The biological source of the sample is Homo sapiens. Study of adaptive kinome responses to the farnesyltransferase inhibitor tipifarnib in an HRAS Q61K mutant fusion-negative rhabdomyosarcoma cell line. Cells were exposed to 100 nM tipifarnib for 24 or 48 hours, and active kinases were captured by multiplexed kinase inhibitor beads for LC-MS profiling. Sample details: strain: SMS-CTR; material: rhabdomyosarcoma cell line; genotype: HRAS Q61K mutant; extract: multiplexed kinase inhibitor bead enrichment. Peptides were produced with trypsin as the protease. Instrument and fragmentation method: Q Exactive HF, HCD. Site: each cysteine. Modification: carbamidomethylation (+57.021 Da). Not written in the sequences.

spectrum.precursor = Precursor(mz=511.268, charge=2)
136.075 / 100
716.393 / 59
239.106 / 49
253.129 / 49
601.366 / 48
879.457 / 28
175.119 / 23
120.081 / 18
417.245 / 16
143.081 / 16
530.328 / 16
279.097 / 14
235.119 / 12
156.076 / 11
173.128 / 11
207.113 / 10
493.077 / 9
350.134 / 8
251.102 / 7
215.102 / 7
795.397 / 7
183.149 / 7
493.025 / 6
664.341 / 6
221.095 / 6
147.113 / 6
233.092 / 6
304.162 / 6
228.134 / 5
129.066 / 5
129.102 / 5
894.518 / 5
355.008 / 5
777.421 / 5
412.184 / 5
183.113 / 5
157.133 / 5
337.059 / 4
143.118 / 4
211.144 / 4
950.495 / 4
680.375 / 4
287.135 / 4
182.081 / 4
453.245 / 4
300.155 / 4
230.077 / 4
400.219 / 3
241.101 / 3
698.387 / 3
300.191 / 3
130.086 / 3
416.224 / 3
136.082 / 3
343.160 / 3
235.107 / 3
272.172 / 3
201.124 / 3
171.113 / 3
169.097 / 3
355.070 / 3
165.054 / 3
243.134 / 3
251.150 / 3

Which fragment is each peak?
136.075 -> Y immonium | 143.081 -> b2 | 175.119 -> y1 | 207.113 -> internal-AY-CO | 235.107 -> internal-AY | 243.134 -> internal-LE | 251.102 -> internal-YD-CO | 279.097 -> internal-YD | 287.135 -> y2-NH3 | 300.155 -> internal-DAI | 304.162 -> y2 | 350.134 -> internal-AYD | 400.219 -> y3-NH3 | 417.245 -> y3 | 530.328 -> y4 | 601.366 -> y5 | 698.387 -> y6-H2O | 716.393 -> y6 | 879.457 -> y7 | 950.495 -> y8

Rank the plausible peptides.
1) AAYDAILER | 0.99

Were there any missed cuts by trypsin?
No missed cleavages.

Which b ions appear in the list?
b2.